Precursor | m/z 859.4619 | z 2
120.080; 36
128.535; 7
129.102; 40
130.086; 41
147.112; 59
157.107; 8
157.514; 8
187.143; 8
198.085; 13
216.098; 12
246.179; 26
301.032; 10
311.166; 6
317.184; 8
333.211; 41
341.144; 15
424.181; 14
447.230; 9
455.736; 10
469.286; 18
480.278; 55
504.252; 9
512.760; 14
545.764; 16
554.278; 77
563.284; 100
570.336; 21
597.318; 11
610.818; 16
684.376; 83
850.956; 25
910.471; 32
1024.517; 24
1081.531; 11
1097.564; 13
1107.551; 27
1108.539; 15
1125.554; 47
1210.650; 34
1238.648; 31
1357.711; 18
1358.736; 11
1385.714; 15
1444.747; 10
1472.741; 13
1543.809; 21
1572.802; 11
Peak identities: 147.112 = y1 +K; 246.179 = y2 +V; 333.211 = y3 +S; 480.278 = y4 +F; 469.286 = b4; 570.336 = b5 +T; 684.376 = b6 +N; 910.471 = b8 +PE; 455.736 = b8(2+); 1024.517 = b9 +N; 512.760 = b9(2+); 1125.554 = b10 +T; 563.284 = b10(2+); 1238.648 = b11 +I; 1385.714 = b12 +F; 1472.741 = b13 +S; 129.102 = y1-H2O; 130.086 = y1-NH3; 1543.809 = y14-H2O; 447.230 = b8-NH3(2+); 504.252 = b9-NH3(2+); 1107.551 = b10-H2O; 1108.539 = b10-NH3; 554.278 = b10-H2O(2+); 610.818 = b11-H2O(2+); 1097.564 = a10; 1210.650 = a11; 1357.711 = a12; 1444.747 = a13; 850.956 = precursor-NH3(2+); 198.085 = int. TN-H2O; 216.098 = int. TN; 341.144 = int. NPE; 120.080 = immonium F
Match: RQAITNPENTIFSVK (confidence 99%)
PTMs: none
Formula: C75H124N22O24
Monoisotopic mass: 1716.9159 Da
Mass error: -3.9 ppm
Explained intensity: 89%
Protein match: Chaperone protein DnaK (dnaK, A0A0K2GDF1)
Protein positions: 56-70
Measured neutral mass: 1716.909 Da

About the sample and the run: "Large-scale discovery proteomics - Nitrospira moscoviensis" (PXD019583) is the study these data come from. Sample source (organism): Nitrospira moscoviensis. Experimental condition: run type: fraction series; strain: M-1; genome: NZ_CP011801.1; material: cells; medium: NOB mineral salts medium with nitrite; setting: membrane bioreactor, steady state; extract: soluble protein fraction, high pH reversed-phase fractionated; fraction: high pH fraction 5. enzyme=trypsin. The mass spectrometer was Q Exactive.